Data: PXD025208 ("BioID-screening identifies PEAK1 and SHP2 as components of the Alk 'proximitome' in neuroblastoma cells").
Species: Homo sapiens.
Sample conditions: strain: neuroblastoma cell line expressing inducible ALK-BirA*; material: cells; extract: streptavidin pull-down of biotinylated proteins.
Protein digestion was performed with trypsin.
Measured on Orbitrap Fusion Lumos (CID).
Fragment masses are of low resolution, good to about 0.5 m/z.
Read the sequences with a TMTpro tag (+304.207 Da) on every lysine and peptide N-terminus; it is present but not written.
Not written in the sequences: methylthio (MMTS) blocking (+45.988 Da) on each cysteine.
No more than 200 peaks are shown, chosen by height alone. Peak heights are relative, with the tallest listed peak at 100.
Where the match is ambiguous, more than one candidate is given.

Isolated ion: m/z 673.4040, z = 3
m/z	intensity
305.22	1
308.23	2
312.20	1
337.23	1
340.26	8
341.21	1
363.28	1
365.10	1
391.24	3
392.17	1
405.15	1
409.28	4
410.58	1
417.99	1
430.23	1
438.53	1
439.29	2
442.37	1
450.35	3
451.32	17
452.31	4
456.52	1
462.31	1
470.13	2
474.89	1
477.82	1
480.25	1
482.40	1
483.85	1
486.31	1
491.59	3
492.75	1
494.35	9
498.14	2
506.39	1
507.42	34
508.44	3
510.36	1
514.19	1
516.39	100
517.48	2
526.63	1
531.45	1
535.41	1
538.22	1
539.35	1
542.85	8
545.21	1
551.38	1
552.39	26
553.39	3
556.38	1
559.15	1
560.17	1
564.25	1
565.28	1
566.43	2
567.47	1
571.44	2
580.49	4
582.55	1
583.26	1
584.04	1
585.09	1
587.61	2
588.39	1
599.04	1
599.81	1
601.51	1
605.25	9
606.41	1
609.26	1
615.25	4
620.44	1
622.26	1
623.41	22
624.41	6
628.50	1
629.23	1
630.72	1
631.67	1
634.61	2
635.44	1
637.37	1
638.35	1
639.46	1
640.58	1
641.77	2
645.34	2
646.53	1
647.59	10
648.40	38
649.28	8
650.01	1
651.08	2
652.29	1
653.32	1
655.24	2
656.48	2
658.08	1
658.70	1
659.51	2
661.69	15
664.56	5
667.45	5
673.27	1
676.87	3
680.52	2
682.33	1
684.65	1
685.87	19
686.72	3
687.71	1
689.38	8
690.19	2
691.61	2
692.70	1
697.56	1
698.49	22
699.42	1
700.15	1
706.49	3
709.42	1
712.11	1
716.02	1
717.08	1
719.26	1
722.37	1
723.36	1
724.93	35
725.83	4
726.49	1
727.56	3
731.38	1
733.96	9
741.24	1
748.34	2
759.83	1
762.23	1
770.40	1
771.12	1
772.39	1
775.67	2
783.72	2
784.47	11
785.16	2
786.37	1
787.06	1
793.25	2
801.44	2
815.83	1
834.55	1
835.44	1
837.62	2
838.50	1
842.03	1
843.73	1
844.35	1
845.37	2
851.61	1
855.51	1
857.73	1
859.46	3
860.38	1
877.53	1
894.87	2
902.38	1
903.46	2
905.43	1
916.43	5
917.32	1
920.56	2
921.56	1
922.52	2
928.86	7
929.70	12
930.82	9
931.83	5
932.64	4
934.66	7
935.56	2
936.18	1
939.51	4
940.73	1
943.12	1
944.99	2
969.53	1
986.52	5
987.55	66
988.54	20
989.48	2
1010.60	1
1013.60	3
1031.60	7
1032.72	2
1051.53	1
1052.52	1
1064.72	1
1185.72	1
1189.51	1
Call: MVIPNQPPLTATK
How sure: 99%
Calculated monoisotopic mass: 2017.1891 Da
Mass error: +0.5 ppm
Intensity explained: 60%
Source protein: Lipoma-preferred partner (LPP, Q93052)
Residues: 164-176
Protein's organism: Homo sapiens
Precursor neutral mass: 2017.190 Da
Order taken from the database: M1-I3, P4-N5, L9-T10
Peak identities: 451.32 (y1) | 452.31 (y1 isotope) | 494.35 (b6(2+)) | 507.42 (a2) | 516.39 (y7(2+)) | 542.85 (b7(2+)) | 552.39 (y2) | 553.39 (y2 isotope) | 580.49 (y8(2+)) | 623.41 (y3) | 624.41 (y3 isotope) | 648.40 (b3) | 649.28 (b3 isotope) | 685.87 (y10(2+)) | 698.49 (b10(2+)) | 706.49 (y4-H2O) | 724.93 (b11-H2O(2+)) | 784.47 (b12(2+)) | 837.62 (y5) | 838.50 (y5 isotope) | 859.46 (b5) | 860.38 (b5 isotope) | 934.66 (y6) | 935.56 (y6 isotope) | 987.55 (b6) | 988.54 (b6 isotope) | 1013.60 (y7-H2O) | 1031.60 (y7) | 1032.72 (y7 isotope)